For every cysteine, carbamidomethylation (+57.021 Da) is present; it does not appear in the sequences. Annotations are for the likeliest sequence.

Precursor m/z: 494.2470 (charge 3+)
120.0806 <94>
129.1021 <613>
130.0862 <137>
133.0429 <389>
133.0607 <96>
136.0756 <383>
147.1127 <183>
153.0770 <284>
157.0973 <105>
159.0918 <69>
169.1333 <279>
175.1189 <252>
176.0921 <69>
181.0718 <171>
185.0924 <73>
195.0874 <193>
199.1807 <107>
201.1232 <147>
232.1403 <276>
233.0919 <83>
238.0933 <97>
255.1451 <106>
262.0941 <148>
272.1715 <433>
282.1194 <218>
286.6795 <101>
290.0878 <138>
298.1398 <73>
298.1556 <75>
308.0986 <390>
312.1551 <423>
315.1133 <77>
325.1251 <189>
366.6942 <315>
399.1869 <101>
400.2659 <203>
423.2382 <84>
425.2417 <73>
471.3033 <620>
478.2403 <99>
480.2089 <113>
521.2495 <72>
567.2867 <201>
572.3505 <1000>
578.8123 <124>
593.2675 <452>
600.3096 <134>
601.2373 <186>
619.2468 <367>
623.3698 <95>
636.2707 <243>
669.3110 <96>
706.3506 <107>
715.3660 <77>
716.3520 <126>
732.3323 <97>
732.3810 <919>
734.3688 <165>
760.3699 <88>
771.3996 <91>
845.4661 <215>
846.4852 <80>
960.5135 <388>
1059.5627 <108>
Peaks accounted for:
175.1189,y1 +R
272.1715,y2 +P
400.2659,y3 +K
471.3033,y4 +A
572.3505,y5 +T
286.6795,y5++
732.3810,y6 +C
366.6942,y6++
845.4661,y7 +I
423.2382,y7++
1059.5627,y9 +VD
578.8123,y10++ +P
181.0718,b1 +[Carbamyl]-H
238.0933,b2 +G
325.1251,b3 +S
521.2495,b5 +PV
636.2707,b6 +D
255.1451,y2-NH3
153.0770,a1
157.0973,int SP-CO
185.0924,int SP
312.1551,int PVD
399.1869,int SPVD
425.2417,int PVDI
133.0429,C(cam) immonium
Leading candidate: [Carbamyl]-HGSPVDICTAKPR [99%]
Chemical formula: C61H101N21O20S
Monoisotopic mass: 1479.7252 Da
Matched intensity: 50%
Bond coverage: 12 of 12
Observed mass: 1479.719 Da
Residues the ladder does not order: none

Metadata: The specimen is from Homo sapiens. Sample conditions: clinical group: histologically normal; time: fetal; material: gut; extract: basic reversed-phase peptide fractionation; method: basic reversed-phase fractionation, LTQ Orbitrap Elite; fraction: 14. Fragmentation: HCD.